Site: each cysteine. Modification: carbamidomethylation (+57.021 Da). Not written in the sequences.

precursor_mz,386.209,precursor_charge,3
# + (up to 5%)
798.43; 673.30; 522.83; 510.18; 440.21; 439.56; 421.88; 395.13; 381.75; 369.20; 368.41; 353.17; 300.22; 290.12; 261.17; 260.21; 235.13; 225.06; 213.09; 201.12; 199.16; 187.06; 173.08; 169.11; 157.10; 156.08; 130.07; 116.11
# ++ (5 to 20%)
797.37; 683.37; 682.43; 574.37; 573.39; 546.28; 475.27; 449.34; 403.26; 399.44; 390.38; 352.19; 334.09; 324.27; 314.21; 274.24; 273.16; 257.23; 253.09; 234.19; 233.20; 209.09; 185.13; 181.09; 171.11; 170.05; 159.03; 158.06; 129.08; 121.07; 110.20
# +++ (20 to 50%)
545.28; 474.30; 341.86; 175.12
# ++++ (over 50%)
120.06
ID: FLVDHAALDR - firm, 99%
Molecular formula: C52H81N15O15; Calculated mass: 1155.6037 Da; Backbone bonds with an ion: 7 of 9; Source protein: N-succinylarginine dihydrolase (astB, A0A147J8A6); Residues: 362-371; Neutral mass: 1155.605 Da
Identified fragments:
110.20  immonium H
120.06  immonium F
175.12  y1
233.20  a2
290.12  y2
341.86  y6++
399.44  y7++
403.26  y3
474.30  y4
545.28  y5
546.28  y5 iso1
682.43  y6
797.37  y7

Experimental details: Species listed for the study: Rhizobium sp. Leaf68 and Sphingomonas sp. Leaf257. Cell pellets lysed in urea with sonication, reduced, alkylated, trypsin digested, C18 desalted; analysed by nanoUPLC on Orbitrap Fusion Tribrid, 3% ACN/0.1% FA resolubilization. Digest: trypsin. MS instrument: Orbitrap Fusion | fragmentation: HCD. Expect fragment mass errors of up to 0.5 m/z.